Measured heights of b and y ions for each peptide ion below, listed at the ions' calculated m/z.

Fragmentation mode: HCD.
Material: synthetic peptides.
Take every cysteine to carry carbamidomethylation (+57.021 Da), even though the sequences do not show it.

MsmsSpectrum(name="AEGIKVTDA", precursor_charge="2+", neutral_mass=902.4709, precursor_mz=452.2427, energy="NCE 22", msms={201.09: (56, "b2+"), 205.08: (13, "y2+"), 258.11: (6, "b3+"), 306.13: (3, "y3+"), 371.19: (4, "b4+"), 407.72: (9, "b8++"), 416.72: (3, "y8++"), 533.29: (16, "y5+"), 598.36: (4, "b6+"), 646.38: (4, "y6+"), 699.40: (13, "b7+"), 703.40: (100, "y7+"), 814.43: (20, "b8+"), 832.44: (4, "y8+")})

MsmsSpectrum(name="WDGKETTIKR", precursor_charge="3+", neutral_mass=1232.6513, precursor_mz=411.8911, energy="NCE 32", msms={175.12: (62, "y1+"), 208.65: (5, "y3++"), 259.18: (6, "y4++"), 303.21: (38, "y2+"), 309.70: (6, "y5++"), 374.22: (4, "y6++"), 416.30: (35, "y3+"), 438.27: (12, "y7++"), 466.78: (25, "y8++"), 517.35: (44, "y4+"), 524.29: (26, "y9++"), 618.39: (75, "y5+"), 747.44: (100, "y6+")})

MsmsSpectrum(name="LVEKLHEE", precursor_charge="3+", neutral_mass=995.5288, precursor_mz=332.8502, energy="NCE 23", msms={148.06: (4, "y1+"), 213.16: (3, "b2+"), 277.10: (2, "y2+"), 328.17: (3, "y5++"), 392.70: (22, "y6++"), 414.16: (5, "y3+"), 442.23: (100, "y7++"), 527.25: (6, "y4+"), 655.34: (18, "y5+"), 784.38: (12, "y6+")})

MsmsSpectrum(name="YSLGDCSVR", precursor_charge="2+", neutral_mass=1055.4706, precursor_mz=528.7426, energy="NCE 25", msms={175.12: (4, "y1+"), 251.10: (49, "b2+"), 274.19: (2, "y2+"), 361.22: (4, "y3+"), 364.19: (2, "b3+"), 403.69: (58, "y7++"), 421.21: (3, "b4+"), 447.21: (7, "y8++"), 521.25: (16, "y4+"), 536.24: (3, "b5+"), 636.28: (16, "y5+"), 693.30: (100, "y6+"), 806.38: (71, "y7+"), 893.41: (38, "y8+")})

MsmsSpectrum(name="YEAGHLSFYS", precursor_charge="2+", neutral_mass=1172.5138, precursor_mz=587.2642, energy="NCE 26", msms={106.05: (38, "y1+"), 269.11: (30, "y2+"), 293.11: (35, "b2+"), 453.21: (19, "b8++"), 671.31: (16, "b6+"), 758.35: (18, "b7+"), 881.42: (28, "y8+"), 905.42: (100, "b8+"), 1010.46: (25, "y9+"), 1068.48: (33, "b9+")})

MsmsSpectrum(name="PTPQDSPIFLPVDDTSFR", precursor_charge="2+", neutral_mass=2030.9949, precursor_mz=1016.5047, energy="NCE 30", msms={175.12: (4, "y1+"), 199.11: (3, "b2+"), 424.22: (3, "b4+"), 510.27: (17, "y4+"), 539.25: (7, "b5+"), 625.29: (11, "y5+"), 626.28: (15, "b6+"), 740.32: (4, "y6+"), 917.45: (85, "y16++"), 936.44: (100, "y8+"), 1049.53: (29, "y9+"), 1096.57: (5, "b10+"), 1196.59: (27, "y10+"), 1309.68: (4, "y11+"), 1406.73: (49, "y12+"), 1407.72: (33, "b13+"), 1493.76: (18, "y13+"), 1608.79: (11, "y14+")})

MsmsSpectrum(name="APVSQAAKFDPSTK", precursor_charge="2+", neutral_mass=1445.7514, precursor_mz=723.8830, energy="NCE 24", msms={147.11: (2, "y1+"), 169.10: (4, "b2+"), 248.16: (1, "y2+"), 268.17: (2, "b3+"), 432.25: (100, "y4+"), 483.26: (5, "b5+"), 547.27: (6, "y5+"), 554.29: (7, "b6+"), 590.30: (11, "y11++"), 625.33: (3, "b7+"), 639.84: (2, "y12++"), 688.36: (11, "y13++"), 694.34: (5, "y6+"), 753.43: (6, "b8+"), 822.44: (6, "y7+"), 893.47: (7, "y8+"), 900.49: (4, "b9+"), 964.51: (7, "y9+"), 1015.52: (92, "b10+"), 1092.57: (2, "y10+"), 1179.60: (5, "y11+"), 1199.61: (2, "b12+"), 1278.67: (2, "y12+"), 1300.65: (2, "b13+")})

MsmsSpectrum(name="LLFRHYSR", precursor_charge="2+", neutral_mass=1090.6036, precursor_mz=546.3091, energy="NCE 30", msms={175.12: (100, "y1+"), 227.18: (17, "b2+"), 262.15: (10, "y2+"), 425.21: (32, "y3+"), 433.23: (8, "y6++"), 489.77: (9, "y7++"), 530.34: (11, "b4+"), 562.27: (50, "y4+"), 667.40: (11, "b5+"), 917.50: (30, "b7+")})

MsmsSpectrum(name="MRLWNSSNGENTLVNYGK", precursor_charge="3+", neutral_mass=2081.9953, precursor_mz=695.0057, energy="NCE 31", msms={147.11: (15, "y1+"), 201.12: (4, "b3++"), 204.13: (43, "y2+"), 288.15: (19, "b2+"), 351.18: (3, "b5++"), 367.20: (54, "y3+"), 394.70: (9, "b6++"), 401.23: (12, "b3+"), 481.24: (84, "y4+"), 523.75: (17, "b9++"), 580.31: (100, "y5+"), 587.31: (38, "b4+"), 693.39: (61, "y6+"), 701.36: (52, "b5+"), 788.39: (34, "b6+"), 794.44: (38, "y7+"), 875.42: (30, "b7+"), 908.48: (51, "y8+"), 989.46: (26, "b8+"), 1037.53: (9, "y9+"), 1046.48: (18, "b9+"), 1094.55: (15, "y10+"), 1175.53: (33, "b10+"), 1208.59: (10, "y11+"), 1289.57: (3, "b11+")})

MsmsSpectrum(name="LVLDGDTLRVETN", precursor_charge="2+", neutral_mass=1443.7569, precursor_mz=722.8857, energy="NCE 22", msms={133.06: (12, "y1+"), 213.16: (100, "b2+"), 234.11: (47, "y2+"), 326.24: (22, "b3+"), 363.15: (10, "y3+"), 441.27: (19, "b4+"), 462.22: (9, "y4+"), 492.28: (1, "b9++"), 498.29: (3, "b5+"), 541.81: (2, "b10++"), 560.27: (1, "y10++"), 606.34: (14, "b11++"), 613.32: (7, "b6+"), 616.81: (75, "y11++"), 618.32: (18, "y5+"), 656.86: (26, "b12++"), 666.34: (7, "y12++"), 714.37: (42, "b7+"), 731.40: (9, "y6+"), 827.45: (4, "b8+"), 832.45: (10, "y7+"), 947.48: (5, "y8+"), 983.55: (9, "b9+"), 1004.50: (19, "y9+"), 1082.62: (8, "b10+"), 1119.53: (29, "y10+"), 1211.66: (19, "b11+"), 1232.61: (42, "y11+"), 1312.71: (4, "b12+"), 1331.68: (1, "y12+")})

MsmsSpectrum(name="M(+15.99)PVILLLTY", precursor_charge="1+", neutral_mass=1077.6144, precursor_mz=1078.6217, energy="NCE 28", msms={245.10: (15, "b2+"), 283.13: (3, "y2+"), 344.16: (38, "b3+"), 396.21: (2, "y3+"), 457.25: (61, "b4+"), 570.33: (82, "b5+"), 622.38: (3, "y5+"), 683.42: (100, "b6+"), 735.47: (3, "y6+"), 796.50: (52, "b7+"), 897.55: (16, "b8+")})

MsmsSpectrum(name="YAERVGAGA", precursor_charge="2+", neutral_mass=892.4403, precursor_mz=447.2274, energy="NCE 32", msms={147.08: (26, "y2+"), 218.11: (2, "y3+"), 235.11: (12, "b2+"), 374.20: (2, "y5+"), 520.25: (9, "b4+"), 530.30: (15, "y6+"), 659.35: (81, "y7+"), 676.34: (10, "b6+"), 730.38: (100, "y8+"), 747.38: (14, "b7+"), 804.40: (9, "b8+")})

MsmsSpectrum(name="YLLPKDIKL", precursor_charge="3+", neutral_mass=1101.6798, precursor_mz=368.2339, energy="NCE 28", msms={132.10: (15, "y1+"), 260.20: (22, "y2+"), 277.15: (19, "b2+"), 308.71: (4, "y5++"), 357.23: (100, "y6++"), 373.28: (15, "y3+"), 390.24: (2, "b3+"), 413.77: (26, "y7++"), 470.32: (7, "y8++"), 486.30: (2, "b8++"), 488.31: (16, "y4+"), 616.40: (17, "y5+"), 713.46: (82, "y6+"), 730.41: (1, "b6+"), 826.54: (4, "y7+")})